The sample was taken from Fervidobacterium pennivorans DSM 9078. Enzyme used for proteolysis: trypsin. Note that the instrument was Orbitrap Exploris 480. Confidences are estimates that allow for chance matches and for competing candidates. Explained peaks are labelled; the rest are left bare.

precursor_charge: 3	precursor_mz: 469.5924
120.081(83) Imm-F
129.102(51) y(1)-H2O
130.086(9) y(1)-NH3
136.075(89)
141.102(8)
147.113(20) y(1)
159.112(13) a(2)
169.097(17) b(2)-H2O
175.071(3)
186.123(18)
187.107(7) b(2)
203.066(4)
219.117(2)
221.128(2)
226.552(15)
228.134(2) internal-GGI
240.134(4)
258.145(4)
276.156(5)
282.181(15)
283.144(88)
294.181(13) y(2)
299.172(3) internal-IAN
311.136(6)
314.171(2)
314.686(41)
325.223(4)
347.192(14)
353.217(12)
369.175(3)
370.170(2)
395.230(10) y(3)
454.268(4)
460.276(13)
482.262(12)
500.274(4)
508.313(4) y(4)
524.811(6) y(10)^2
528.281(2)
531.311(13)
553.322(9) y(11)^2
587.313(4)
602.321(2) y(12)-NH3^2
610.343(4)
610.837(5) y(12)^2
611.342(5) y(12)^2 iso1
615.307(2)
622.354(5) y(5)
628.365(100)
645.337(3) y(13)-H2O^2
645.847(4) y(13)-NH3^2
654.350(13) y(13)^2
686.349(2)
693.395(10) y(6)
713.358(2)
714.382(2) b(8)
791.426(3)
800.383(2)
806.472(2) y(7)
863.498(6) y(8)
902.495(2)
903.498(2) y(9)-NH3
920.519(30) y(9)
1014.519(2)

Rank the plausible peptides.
{"VSDGKGGIANLTFK": 0.99}